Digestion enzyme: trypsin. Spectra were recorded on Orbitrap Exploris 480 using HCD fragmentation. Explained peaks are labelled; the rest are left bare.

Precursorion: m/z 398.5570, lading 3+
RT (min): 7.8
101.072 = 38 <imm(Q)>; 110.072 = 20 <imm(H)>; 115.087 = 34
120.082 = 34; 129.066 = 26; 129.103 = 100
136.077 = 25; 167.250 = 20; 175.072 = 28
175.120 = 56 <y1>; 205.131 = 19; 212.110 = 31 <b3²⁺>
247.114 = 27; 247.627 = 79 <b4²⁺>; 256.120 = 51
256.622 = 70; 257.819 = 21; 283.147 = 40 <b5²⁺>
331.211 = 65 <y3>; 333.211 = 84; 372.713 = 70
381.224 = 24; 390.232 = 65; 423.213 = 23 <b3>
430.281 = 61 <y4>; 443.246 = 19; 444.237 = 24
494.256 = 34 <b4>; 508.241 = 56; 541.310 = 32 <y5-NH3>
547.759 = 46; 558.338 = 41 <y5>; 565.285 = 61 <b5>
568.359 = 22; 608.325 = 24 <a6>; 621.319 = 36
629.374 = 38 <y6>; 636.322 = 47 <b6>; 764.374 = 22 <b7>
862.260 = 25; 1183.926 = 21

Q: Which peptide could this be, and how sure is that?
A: RHEAAAQVGVR (prob. 0.99)